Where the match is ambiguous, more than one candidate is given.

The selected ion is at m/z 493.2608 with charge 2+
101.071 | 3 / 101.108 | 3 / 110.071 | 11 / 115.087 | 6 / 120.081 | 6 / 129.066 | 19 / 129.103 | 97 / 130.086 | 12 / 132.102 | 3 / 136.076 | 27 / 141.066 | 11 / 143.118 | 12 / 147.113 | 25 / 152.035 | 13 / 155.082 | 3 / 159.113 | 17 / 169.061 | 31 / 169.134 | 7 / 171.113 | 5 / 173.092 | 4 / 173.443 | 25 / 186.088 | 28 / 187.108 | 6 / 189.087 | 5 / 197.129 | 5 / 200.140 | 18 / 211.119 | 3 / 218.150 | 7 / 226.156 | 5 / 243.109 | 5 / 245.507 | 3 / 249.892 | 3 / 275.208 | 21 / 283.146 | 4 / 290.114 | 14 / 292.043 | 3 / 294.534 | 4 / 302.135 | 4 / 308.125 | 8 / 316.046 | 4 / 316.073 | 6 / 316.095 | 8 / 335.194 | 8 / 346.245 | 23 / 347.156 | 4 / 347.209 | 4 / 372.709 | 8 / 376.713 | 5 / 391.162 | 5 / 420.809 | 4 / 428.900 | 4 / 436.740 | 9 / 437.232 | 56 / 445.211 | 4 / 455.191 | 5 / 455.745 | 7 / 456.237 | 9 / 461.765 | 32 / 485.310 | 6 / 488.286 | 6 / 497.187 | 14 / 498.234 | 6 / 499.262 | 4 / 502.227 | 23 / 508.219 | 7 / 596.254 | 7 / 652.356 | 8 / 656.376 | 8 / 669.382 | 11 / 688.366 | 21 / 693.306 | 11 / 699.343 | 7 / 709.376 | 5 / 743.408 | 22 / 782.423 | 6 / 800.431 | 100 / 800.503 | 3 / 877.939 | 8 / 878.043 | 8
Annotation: 147.113 y1 +K, 275.208 y2 +K, 346.245 y3 +A, 656.376 y5 +YF, 743.408 y6 +S, 800.431 y7 +G, 186.088 b2 +GQ, 243.109 b3 +G, 129.103 y1-H2O, 130.086 y1-NH3, 782.423 y7-H2O, 455.745 y8-H2O²⁺, 456.237 y8-NH3²⁺, 169.061 b2-NH3, 693.306 b7-H2O, 290.114 internal GSY-H2O, 308.125 internal GSY, 347.209 internal FAK, 455.191 internal GSYF, 101.071 imm. Q, 101.108 imm. K, 120.081 imm. F, 136.076 imm. Y
Rank 1: GQGSYFAKK, 0.99
Mods: none
Error: +4.2 ppm
Explained intensity: 48%
Bond coverage: 6 of 8
Protein's organism: Homo sapiens
Neutral mass: 984.507 Da

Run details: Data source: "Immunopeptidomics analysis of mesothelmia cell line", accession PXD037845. The sample was obtained from Homo sapiens. Digestion protocol: none (no protease). The instrument in this experiment was Orbitrap Fusion.